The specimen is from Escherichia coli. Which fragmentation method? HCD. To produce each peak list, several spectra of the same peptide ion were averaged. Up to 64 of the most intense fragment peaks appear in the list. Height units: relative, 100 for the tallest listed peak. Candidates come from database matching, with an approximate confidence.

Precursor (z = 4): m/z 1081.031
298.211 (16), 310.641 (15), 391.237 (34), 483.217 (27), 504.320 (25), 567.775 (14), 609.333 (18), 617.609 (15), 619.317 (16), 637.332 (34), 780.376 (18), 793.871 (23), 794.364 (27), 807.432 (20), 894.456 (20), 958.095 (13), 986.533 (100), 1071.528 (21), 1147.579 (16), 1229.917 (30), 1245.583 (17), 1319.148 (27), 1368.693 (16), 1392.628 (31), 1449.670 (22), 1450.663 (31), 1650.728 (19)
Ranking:
* ALLDSHGLSYGMFGHVDAGVLHVRPALDMC(cam)DPQQEILMK	good
Modifications: carbamidomethylation on C30; Formula: C189H298N52O56S4; Share of listed intensity explained: 72%; Species: Escherichia coli; Stretches of unproven order: A1-L3, D4-H6, G7-L8, Y10-M12, V16-V20, L21-D31, P32-E35, L37-K39
Explained peaks: 391.237 y3, 504.320 y4, 986.533 y8, 1147.579 y19²⁺, 298.211 b3, 637.332 b6, 807.432 b8, 894.456 b9, 1245.583 b12, 1392.628 b13, 1449.670 b14, 793.871 b15²⁺, 619.317 b6-H2O, 609.333 a6, 483.217 PQQE internal, 794.364 b15²⁺ iso1, 1450.663 b14 iso1